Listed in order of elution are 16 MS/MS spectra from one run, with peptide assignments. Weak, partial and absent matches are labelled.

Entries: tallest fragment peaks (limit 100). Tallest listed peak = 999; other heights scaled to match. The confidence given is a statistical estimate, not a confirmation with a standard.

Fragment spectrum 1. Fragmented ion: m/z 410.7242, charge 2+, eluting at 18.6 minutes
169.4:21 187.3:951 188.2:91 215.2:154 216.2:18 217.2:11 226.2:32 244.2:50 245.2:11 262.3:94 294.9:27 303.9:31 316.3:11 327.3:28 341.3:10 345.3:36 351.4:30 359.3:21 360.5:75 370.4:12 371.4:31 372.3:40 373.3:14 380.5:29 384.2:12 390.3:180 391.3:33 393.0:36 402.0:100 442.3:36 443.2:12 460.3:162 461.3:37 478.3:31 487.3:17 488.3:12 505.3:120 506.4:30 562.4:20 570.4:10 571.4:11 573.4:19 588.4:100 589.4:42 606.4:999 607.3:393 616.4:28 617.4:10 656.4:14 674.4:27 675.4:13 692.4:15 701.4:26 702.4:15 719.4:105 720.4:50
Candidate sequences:
- TLTDKDK 95%
Peak labels:
| m/z | ion |
|---|---|
| 262.3 | y2 |
| 390.3 | y3 |
| 505.3 | y4 |
| 606.4 | y5 |
| 303.9 | y5++ |
| 719.4 | y6 |
| 360.5 | y6++ |
| 215.2 | b2 |
| 674.4 | b6 |
| 372.3 | y3-H2O |
| 588.4 | y5-H2O |
| 701.4 | y6-H2O |
| 187.3 | a2 |
| 402.0 | precursor-H2O++ |
| 391.3 | y3 M+1 |
| 506.4 | y4 M+1 |
| 607.3 | y5 M+1 |
| 675.4 | b6 M+1 |
| 720.4 | y6 M+1 |

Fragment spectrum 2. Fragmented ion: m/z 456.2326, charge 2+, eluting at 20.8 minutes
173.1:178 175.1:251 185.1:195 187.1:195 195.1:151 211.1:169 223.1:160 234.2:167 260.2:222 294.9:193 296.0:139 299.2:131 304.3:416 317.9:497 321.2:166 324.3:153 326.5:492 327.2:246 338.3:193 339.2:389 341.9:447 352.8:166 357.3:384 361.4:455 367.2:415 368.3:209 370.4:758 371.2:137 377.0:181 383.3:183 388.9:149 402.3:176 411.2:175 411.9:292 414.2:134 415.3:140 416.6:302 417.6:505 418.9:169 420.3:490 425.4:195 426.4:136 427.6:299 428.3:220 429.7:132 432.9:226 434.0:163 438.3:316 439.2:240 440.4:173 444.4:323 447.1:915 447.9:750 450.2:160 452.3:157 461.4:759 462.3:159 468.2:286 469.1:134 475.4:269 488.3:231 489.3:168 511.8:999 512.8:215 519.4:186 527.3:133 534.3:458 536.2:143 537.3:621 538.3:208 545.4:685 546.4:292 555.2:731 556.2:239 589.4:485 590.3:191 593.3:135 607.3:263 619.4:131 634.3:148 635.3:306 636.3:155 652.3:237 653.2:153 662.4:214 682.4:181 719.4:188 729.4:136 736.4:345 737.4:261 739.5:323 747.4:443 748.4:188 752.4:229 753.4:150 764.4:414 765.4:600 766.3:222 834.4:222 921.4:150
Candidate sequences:
- GDGHTSPLK 98%
Peak labels:
| m/z | ion |
|---|---|
| 260.2 | y2 |
| 357.3 | y3 |
| 444.4 | y4 |
| 545.4 | y5 |
| 682.4 | y6 |
| 341.9 | y6++ |
| 739.5 | y7 |
| 370.4 | y7++ |
| 173.1 | b2 |
| 367.2 | b4 |
| 468.2 | b5 |
| 555.2 | b6 |
| 652.3 | b7 |
| 765.4 | b8 |
| 450.2 | b5-H2O |
| 634.3 | b7-H2O |
| 747.4 | b8-H2O |
| 447.1 | precursor-H2O++ |
| 546.4 | y5 M+1 |
| 556.2 | b6 M+1 |
| 748.4 | b8-H2O M+1 |
| 766.3 | b8 M+1 |

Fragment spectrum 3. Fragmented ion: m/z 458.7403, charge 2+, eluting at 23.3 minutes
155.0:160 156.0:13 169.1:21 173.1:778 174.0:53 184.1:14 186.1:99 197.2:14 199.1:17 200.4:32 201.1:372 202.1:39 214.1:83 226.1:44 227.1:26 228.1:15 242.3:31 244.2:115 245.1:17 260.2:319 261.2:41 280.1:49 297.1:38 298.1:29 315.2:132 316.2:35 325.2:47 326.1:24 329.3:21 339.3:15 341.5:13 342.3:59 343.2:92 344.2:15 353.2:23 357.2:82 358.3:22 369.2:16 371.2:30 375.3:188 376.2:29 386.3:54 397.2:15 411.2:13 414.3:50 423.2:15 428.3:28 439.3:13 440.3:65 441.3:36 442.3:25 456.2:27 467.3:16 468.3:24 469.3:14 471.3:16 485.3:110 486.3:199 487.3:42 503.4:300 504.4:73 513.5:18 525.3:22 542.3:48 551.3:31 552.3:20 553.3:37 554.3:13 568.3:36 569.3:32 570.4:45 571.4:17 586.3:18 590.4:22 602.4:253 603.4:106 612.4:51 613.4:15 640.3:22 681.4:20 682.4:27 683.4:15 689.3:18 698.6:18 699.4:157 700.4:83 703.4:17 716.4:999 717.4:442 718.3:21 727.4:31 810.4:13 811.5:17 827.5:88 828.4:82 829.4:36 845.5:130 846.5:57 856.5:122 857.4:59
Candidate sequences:
- AENVQDIK 95%
Peak labels:
| m/z | ion |
|---|---|
| 260.2 | y2 |
| 375.3 | y3 |
| 503.4 | y4 |
| 602.4 | y5 |
| 716.4 | y6 |
| 845.5 | y7 |
| 201.1 | b2 |
| 315.2 | b3 |
| 414.3 | b4 |
| 542.3 | b5 |
| 242.3 | y2-H2O |
| 357.2 | y3-H2O |
| 485.3 | y4-H2O |
| 486.3 | y4-NH3 |
| 699.4 | y6-NH3 |
| 827.5 | y7-H2O |
| 297.1 | b3-H2O |
| 525.3 | b5-NH3 |
| 640.3 | b6-NH3 |
| 173.1 | a2 |
| 386.3 | a4 |
| 376.2 | y3 M+1 |
| 487.3 | y4-NH3 M+1 |
| 504.4 | y4 M+1 |
| 603.4 | y5 M+1 |
| 700.4 | y6-NH3 M+1 |
| 717.4 | y6 M+1 |
| 846.5 | y7 M+1 |

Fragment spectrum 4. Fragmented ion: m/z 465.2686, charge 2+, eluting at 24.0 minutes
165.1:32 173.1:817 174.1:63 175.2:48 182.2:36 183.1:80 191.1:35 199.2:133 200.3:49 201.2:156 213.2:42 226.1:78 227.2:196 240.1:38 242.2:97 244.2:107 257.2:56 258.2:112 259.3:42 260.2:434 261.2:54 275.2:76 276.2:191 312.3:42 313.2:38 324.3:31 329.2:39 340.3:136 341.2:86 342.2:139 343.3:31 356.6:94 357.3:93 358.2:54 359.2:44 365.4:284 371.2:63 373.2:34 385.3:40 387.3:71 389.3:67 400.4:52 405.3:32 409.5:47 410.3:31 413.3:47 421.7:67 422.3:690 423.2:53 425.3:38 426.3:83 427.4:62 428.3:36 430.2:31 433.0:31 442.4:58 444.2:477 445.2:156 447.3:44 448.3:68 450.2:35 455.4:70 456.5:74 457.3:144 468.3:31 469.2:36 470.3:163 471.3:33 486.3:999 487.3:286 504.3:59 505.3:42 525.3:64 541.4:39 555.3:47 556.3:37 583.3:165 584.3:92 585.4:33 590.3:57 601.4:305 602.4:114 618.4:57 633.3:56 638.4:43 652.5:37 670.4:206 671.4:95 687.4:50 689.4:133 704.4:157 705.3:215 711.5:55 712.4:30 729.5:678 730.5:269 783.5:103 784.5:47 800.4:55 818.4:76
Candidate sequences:
- SLKDPEIK 99%
Peak labels:
| m/z | ion |
|---|---|
| 260.2 | y2 |
| 389.3 | y3 |
| 486.3 | y4 |
| 601.4 | y5 |
| 729.5 | y6 |
| 365.4 | y6++ |
| 201.2 | b2 |
| 329.2 | b3 |
| 444.2 | b4 |
| 541.4 | b5 |
| 670.4 | b6 |
| 783.5 | b7 |
| 242.2 | y2-H2O |
| 371.2 | y3-H2O |
| 468.3 | y4-H2O |
| 583.3 | y5-H2O |
| 711.5 | y6-H2O |
| 183.1 | b2-H2O |
| 312.3 | b3-NH3 |
| 426.3 | b4-H2O |
| 652.5 | b6-H2O |
| 173.1 | a2 |
| 445.2 | b4 M+1 |
| 487.3 | y4 M+1 |
| 602.4 | y5 M+1 |
| 671.4 | b6 M+1 |
| 730.5 | y6 M+1 |
| 784.5 | b7 M+1 |

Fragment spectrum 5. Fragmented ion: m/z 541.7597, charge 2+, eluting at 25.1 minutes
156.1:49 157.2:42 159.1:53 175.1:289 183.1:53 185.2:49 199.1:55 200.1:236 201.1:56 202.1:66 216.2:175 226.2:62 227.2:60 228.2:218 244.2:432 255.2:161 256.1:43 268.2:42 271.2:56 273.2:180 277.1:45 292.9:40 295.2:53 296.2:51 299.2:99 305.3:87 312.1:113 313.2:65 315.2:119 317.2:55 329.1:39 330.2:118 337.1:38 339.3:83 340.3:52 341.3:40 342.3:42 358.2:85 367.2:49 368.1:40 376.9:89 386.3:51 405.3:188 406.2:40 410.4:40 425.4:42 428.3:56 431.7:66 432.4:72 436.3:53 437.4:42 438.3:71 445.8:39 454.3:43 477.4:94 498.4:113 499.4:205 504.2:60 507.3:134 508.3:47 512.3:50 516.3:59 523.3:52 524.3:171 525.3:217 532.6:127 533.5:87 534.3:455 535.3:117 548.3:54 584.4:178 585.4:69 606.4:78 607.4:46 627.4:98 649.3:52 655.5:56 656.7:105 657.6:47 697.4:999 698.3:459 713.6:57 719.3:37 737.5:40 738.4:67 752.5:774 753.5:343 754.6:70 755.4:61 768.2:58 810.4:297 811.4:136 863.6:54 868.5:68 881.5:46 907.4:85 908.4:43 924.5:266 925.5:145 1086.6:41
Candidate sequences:
- GTNLYETER 90%
Peak labels:
| m/z | ion |
|---|---|
| 175.1 | y1 |
| 405.3 | y3 |
| 534.3 | y4 |
| 697.4 | y5 |
| 810.4 | y6 |
| 924.5 | y7 |
| 159.1 | b2 |
| 273.2 | b3 |
| 386.3 | b4 |
| 516.3 | y4-H2O |
| 907.4 | y7-NH3 |
| 255.2 | b3-H2O |
| 358.2 | a4 |
| 532.6 | precursor-H2O++ |
| 406.2 | y3 M+1 |
| 535.3 | y4 M+1 |
| 698.3 | y5 M+1 |
| 811.4 | y6 M+1 |
| 925.5 | y7 M+1 |

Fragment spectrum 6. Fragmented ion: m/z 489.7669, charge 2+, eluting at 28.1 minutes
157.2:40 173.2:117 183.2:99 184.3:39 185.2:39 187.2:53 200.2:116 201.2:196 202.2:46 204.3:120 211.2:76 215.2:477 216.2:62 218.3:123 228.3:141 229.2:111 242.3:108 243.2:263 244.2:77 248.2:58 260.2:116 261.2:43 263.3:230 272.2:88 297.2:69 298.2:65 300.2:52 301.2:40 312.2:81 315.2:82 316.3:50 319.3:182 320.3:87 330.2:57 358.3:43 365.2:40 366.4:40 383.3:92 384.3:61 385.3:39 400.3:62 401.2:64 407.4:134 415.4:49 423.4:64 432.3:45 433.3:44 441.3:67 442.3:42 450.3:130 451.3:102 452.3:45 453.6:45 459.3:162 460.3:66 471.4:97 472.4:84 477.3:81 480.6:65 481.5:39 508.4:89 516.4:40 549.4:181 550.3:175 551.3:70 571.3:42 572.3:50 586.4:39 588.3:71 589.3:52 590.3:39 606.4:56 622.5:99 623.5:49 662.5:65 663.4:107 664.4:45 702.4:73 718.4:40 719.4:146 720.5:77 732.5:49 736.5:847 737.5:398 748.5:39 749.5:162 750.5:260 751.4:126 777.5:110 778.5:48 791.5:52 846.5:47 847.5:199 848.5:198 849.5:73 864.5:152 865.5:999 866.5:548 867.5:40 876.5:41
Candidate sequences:
- IENNTFIK 90%
Peak labels:
| m/z | ion |
|---|---|
| 260.2 | y2 |
| 407.4 | y3 |
| 508.4 | y4 |
| 622.5 | y5 |
| 736.5 | y6 |
| 865.5 | y7 |
| 243.2 | b2 |
| 572.3 | b5 |
| 719.4 | b6 |
| 242.3 | y2-H2O |
| 718.4 | y6-H2O |
| 847.5 | y7-H2O |
| 702.4 | b6-NH3 |
| 215.2 | a2 |
| 623.5 | y5 M+1 |
| 720.5 | b6 M+1 |
| 737.5 | y6 M+1 |
| 866.5 | y7 M+1 |

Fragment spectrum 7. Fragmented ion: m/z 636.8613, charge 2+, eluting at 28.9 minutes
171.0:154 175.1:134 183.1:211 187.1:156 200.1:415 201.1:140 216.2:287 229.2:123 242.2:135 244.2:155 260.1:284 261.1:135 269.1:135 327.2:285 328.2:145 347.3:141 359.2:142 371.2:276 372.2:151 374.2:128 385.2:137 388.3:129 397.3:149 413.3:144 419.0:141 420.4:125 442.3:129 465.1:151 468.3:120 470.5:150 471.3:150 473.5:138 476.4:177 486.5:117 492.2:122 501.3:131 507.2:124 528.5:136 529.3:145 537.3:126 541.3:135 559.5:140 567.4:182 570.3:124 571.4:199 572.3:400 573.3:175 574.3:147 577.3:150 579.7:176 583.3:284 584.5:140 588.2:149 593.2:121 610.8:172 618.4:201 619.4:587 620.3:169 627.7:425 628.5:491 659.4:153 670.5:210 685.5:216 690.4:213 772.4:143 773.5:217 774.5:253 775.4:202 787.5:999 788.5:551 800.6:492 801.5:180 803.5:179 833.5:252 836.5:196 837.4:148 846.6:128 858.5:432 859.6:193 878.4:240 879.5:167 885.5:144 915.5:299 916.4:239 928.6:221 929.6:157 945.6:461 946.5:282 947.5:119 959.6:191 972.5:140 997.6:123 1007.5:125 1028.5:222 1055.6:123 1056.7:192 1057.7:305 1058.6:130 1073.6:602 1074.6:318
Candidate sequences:
- NTEKDIALQLK 99%
Peak labels:
| m/z | ion |
|---|---|
| 260.1 | y2 |
| 388.3 | y3 |
| 501.3 | y4 |
| 572.3 | y5 |
| 685.5 | y6 |
| 800.6 | y7 |
| 928.6 | y8 |
| 1057.7 | y9 |
| 216.2 | b2 |
| 588.2 | b5 |
| 772.4 | b7 |
| 885.5 | b8 |
| 242.2 | y2-H2O |
| 327.2 | b3-H2O |
| 570.3 | b5-H2O |
| 627.7 | precursor-H2O++ |
| 573.3 | y5 M+1 |
| 801.5 | y7 M+1 |
| 929.6 | y8 M+1 |
| 1058.6 | y9 M+1 |

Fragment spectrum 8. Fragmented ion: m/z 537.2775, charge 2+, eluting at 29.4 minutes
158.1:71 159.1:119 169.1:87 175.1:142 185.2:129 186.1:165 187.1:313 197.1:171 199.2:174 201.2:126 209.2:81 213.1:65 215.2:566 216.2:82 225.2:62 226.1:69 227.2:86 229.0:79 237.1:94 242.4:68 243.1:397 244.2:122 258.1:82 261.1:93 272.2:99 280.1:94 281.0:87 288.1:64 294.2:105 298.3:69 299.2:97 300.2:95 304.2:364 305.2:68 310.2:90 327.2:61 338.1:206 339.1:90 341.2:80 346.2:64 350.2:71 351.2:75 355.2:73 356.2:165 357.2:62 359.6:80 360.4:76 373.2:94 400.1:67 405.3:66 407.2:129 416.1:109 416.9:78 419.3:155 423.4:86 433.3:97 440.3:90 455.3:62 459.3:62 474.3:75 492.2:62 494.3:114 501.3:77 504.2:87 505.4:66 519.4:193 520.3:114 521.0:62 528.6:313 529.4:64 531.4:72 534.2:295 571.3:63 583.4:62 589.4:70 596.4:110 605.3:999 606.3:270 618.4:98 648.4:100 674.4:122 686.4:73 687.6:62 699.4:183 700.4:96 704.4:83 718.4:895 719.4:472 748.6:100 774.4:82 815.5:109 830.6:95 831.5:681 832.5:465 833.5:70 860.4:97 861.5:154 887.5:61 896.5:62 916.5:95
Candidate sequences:
- EIILADDER 98%
Peak labels:
| m/z | ion |
|---|---|
| 175.1 | y1 |
| 304.2 | y2 |
| 419.3 | y3 |
| 534.2 | y4 |
| 605.3 | y5 |
| 718.4 | y6 |
| 831.5 | y7 |
| 243.1 | b2 |
| 356.2 | b3 |
| 158.1 | y1-NH3 |
| 225.2 | b2-H2O |
| 338.1 | b3-H2O |
| 215.2 | a2 |
| 528.6 | precursor-H2O++ |
| 606.3 | y5 M+1 |
| 719.4 | y6 M+1 |
| 832.5 | y7 M+1 |

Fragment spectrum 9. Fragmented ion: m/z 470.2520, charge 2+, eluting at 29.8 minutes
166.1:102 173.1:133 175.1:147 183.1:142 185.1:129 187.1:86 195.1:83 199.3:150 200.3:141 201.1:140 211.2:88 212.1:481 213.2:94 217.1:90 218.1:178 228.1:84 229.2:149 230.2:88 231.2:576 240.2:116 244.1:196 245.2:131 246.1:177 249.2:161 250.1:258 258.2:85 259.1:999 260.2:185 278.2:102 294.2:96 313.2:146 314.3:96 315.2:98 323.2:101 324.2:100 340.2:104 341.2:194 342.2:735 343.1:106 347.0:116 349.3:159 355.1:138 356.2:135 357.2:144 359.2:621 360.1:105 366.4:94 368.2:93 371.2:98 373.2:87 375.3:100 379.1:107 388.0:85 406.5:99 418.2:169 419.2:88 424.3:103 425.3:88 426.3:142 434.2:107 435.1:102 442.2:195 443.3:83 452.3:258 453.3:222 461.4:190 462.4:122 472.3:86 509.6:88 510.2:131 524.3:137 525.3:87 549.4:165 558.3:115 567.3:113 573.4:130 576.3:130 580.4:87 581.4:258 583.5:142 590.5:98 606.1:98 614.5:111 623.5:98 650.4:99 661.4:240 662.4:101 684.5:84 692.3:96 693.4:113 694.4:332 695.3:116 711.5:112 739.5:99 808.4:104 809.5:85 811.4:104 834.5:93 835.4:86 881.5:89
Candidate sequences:
- MNIYTVAK 90%
Peak labels:
| m/z | ion |
|---|---|
| 418.2 | y4 |
| 581.4 | y5 |
| 694.4 | y6 |
| 808.4 | y7 |
| 246.1 | b2 |
| 359.2 | b3 |
| 342.2 | b3-NH3 |
| 218.1 | y2 or a2 |
| 461.4 | precursor-H2O++ |
| 360.1 | b3 M+1 |
| 695.3 | y6 M+1 |

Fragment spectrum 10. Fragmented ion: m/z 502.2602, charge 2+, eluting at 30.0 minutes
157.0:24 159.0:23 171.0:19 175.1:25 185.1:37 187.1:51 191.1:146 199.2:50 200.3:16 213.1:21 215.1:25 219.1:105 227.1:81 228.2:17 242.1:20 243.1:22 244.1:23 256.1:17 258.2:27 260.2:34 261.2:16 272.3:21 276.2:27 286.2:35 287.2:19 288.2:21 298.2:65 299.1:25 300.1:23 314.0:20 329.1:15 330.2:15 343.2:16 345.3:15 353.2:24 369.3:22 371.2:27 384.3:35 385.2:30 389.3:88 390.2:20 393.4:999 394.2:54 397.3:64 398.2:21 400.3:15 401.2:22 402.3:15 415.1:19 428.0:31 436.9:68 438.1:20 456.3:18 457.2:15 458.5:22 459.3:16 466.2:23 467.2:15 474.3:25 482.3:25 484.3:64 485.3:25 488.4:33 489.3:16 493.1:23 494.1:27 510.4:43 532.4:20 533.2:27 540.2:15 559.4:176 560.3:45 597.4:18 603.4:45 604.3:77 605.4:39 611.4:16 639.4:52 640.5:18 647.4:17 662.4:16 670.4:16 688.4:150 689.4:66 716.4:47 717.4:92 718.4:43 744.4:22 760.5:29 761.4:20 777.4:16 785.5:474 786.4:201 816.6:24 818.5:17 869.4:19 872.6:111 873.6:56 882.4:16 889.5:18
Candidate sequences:
- MSPEAVLEK 95%
Peak labels:
| m/z | ion |
|---|---|
| 276.2 | y2 |
| 389.3 | y3 |
| 488.4 | y4 |
| 559.4 | y5 |
| 688.4 | y6 |
| 785.5 | y7 |
| 393.4 | y7++ |
| 872.6 | y8 |
| 219.1 | b2 |
| 258.2 | y2-H2O |
| 371.2 | y3-H2O |
| 298.2 | b3-H2O |
| 191.1 | a2 |
| 288.2 | a3 |
| 390.2 | y3 M+1 |
| 560.3 | y5 M+1 |
| 689.4 | y6 M+1 |
| 786.4 | y7 M+1 |
| 873.6 | y8 M+1 |

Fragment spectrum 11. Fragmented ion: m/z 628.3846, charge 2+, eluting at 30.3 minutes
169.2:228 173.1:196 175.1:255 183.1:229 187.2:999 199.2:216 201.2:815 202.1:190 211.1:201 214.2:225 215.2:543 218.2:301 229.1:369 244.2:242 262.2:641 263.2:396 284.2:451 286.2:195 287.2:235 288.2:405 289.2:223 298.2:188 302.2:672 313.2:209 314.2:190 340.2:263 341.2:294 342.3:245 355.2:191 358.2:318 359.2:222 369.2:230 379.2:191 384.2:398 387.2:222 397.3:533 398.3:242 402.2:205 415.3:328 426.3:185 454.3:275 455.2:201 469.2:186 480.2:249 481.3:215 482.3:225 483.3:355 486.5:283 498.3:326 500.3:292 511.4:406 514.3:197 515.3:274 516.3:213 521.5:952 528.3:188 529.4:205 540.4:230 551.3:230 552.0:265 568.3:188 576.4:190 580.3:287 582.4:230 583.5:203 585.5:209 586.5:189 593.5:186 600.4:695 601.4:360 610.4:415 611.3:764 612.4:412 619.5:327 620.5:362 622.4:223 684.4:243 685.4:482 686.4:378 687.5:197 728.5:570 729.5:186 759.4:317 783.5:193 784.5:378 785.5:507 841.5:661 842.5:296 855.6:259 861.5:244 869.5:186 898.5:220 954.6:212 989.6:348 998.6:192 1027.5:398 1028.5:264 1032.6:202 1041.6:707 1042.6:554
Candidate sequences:
- TLSIIKPDAVAK 85%
Peak labels:
| m/z | ion |
|---|---|
| 218.2 | y2 |
| 600.4 | y6 |
| 728.5 | y7 |
| 841.5 | y8 |
| 954.6 | y9 |
| 1041.6 | y10 |
| 521.5 | y10++ |
| 215.2 | b2 |
| 302.2 | b3 |
| 415.3 | b4 |
| 528.3 | b5 |
| 284.2 | b3-H2O |
| 397.3 | b4-H2O |
| 187.2 | a2 |
| 387.2 | a4 |
| 500.3 | a5 |
| 619.5 | precursor-H2O++ |
| 601.4 | y6 M+1 |
| 729.5 | y7 M+1 |
| 842.5 | y8 M+1 |
| 1042.6 | y10 M+1 |

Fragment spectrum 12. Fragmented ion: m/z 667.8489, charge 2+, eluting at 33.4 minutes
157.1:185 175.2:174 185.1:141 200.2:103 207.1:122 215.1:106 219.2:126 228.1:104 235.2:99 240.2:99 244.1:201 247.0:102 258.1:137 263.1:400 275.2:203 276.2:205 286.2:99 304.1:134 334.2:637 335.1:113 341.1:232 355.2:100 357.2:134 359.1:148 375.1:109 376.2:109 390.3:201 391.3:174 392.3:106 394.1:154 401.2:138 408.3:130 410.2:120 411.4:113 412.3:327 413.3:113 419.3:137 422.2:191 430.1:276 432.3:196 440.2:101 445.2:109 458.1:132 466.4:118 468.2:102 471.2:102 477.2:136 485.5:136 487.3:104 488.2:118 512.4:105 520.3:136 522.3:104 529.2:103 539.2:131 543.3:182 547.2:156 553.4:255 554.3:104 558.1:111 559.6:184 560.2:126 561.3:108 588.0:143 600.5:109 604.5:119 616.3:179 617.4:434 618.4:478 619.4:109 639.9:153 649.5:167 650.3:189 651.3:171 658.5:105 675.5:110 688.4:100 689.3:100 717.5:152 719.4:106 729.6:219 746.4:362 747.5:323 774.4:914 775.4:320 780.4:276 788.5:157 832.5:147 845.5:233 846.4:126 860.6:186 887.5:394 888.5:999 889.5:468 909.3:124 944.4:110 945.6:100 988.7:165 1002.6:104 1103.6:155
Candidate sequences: no confident match

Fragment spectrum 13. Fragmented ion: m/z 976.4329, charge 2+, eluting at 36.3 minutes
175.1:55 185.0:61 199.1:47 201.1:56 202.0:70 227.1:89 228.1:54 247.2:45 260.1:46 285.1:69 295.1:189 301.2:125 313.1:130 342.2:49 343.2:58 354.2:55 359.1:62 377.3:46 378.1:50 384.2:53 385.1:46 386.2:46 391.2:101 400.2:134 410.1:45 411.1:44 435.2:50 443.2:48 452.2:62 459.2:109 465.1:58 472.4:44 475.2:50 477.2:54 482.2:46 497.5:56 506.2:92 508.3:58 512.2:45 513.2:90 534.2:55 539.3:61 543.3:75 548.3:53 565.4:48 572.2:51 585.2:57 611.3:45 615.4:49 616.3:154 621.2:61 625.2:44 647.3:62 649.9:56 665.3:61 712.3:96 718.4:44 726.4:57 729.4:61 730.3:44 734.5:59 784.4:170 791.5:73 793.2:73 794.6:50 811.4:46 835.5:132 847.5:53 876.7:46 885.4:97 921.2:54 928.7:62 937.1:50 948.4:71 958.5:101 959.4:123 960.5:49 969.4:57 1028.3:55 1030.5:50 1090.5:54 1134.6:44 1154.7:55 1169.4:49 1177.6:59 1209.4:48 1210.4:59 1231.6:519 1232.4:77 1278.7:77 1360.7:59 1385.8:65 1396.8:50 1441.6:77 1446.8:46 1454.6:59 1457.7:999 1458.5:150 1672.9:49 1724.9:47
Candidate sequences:
- INYDEYSQEMMLYPR 60%
Peak labels:
| m/z | ion |
|---|---|
| 175.1 | y1 |
| 435.2 | y3 |
| 548.3 | y4 |
| 1154.7 | y9 |
| 1724.9 | y13 |
| 391.2 | b3 |
| 506.2 | b4 |
| 885.4 | b7 |

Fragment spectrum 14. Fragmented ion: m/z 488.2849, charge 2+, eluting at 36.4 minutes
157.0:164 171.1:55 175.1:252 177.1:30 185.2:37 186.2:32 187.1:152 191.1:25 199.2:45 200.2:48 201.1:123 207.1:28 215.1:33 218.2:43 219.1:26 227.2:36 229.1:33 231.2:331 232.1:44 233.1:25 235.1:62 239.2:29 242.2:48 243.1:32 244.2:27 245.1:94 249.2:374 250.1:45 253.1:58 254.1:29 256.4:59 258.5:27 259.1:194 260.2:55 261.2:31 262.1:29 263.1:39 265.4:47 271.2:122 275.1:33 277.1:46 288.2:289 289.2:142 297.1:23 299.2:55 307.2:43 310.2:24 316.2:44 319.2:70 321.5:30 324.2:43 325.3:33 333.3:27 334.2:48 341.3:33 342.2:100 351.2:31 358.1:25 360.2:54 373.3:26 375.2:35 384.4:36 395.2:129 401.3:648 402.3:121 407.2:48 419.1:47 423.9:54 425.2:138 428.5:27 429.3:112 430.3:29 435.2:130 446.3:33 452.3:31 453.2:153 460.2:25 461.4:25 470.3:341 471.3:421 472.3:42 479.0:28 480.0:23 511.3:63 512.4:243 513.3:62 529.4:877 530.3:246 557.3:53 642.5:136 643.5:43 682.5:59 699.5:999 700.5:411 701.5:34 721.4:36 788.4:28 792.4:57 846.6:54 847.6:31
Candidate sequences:
- EFGLQIIR 98%
Peak labels:
| m/z | ion |
|---|---|
| 175.1 | y1 |
| 288.2 | y2 |
| 401.3 | y3 |
| 529.4 | y4 |
| 642.5 | y5 |
| 699.5 | y6 |
| 846.6 | y7 |
| 277.1 | b2 |
| 334.2 | b3 |
| 157.0 | y1-H2O |
| 271.2 | y2-NH3 |
| 512.4 | y4-NH3 |
| 259.1 | b2-H2O |
| 316.2 | b3-H2O |
| 429.3 | b4-H2O |
| 557.3 | b5-H2O |
| 249.2 | a2 |
| 402.3 | y3 M+1 |
| 430.3 | b4-H2O M+1 |
| 513.3 | y4-NH3 M+1 |
| 530.3 | y4 M+1 |
| 643.5 | y5 M+1 |
| 700.5 | y6 M+1 |
| 847.6 | y7 M+1 |

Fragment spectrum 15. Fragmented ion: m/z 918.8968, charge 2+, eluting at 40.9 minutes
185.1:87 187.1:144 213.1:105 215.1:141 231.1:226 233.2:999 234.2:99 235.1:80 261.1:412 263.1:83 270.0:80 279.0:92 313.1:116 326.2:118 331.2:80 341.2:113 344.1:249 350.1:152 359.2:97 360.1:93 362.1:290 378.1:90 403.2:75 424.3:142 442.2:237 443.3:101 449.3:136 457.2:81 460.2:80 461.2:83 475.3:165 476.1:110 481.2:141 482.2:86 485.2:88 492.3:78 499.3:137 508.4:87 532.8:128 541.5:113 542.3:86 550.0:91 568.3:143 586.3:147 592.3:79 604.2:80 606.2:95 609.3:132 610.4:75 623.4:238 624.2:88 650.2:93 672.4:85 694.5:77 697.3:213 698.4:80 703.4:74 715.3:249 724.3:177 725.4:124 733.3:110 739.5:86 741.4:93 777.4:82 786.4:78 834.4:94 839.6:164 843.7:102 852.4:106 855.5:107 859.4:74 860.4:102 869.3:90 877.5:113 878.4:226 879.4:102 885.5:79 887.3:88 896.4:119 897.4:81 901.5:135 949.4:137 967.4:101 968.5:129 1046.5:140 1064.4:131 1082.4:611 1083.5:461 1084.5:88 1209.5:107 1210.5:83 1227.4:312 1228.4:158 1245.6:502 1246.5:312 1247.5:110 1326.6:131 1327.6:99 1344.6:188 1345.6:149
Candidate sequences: unassigned

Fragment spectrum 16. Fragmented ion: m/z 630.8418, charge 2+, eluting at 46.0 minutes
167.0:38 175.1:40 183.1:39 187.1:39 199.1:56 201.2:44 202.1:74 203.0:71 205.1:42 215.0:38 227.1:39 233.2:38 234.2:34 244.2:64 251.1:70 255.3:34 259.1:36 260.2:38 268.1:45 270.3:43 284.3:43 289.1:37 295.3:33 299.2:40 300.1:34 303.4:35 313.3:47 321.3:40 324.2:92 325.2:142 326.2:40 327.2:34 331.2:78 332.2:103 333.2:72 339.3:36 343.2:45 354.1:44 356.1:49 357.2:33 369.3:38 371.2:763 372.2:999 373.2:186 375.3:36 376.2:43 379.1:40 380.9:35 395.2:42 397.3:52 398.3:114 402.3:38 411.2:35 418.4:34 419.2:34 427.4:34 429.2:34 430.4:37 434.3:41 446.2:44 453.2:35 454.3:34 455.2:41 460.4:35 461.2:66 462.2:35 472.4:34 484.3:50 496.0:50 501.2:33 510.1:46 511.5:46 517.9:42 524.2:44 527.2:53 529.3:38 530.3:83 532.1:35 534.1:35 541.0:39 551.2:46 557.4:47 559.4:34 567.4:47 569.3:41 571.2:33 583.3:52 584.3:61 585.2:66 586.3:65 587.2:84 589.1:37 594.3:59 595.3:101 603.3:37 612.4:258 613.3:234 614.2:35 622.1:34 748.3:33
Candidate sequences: none found

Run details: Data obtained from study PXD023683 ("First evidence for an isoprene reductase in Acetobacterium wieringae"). Sample details: organism: enrichment culture (Acetobacterium wieringae and Comamonas sp.); material: cells; medium: H2/bicarbonate minimal medium; treatment: no isoprene; time: 10 days. Digestion was done with trypsin. MS instrument: Orbitrap Fusion Lumos | fragmentation: HCD. Fragment tolerance: 0.5 m/z.